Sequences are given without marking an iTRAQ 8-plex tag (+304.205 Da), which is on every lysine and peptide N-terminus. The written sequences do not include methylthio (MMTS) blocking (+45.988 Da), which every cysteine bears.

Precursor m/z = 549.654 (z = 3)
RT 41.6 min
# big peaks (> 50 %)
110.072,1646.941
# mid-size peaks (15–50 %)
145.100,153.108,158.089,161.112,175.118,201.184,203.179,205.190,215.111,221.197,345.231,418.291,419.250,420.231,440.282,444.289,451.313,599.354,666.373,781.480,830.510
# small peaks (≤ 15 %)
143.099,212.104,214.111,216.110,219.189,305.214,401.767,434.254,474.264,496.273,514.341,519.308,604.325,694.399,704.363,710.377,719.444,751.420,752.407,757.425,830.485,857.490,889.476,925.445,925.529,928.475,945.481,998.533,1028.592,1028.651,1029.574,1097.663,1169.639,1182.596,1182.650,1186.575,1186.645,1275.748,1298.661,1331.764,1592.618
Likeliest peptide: RIQQLTEEIGR
Certainty: 0.99
Molecular formula: C63[13C]7H123N22[15N]O22
Calculated monoisotopic mass: 1645.9418 Da
Explained intensity: 25%
Bond coverage: 6 of 10
Protein: Nucleoprotein TPR (TPR, P12270)
Residues: 1367-1377
Taxon: Homo sapiens
Precursor neutral mass: 1645.940 Da
Assigned peaks: {"y1+": 175.118, "y2-NH3+": 215.111, "cleaved tag": 305.214, "y3+": 345.231, "y4+": 474.264, "y6+": 704.363, "b4+": 830.510, "y8-NH3+": 928.475, "y10-NH3+": 1169.639, "y10+": 1186.645, "precursor+": 1646.941}

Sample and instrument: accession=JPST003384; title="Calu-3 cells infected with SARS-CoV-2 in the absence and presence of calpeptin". Source organism: Homo sapiens. The sample: strain: Calu-3; material: cells. The peptides come from proteins digested with trypsin. Spectra were acquired on TripleTOF 5600.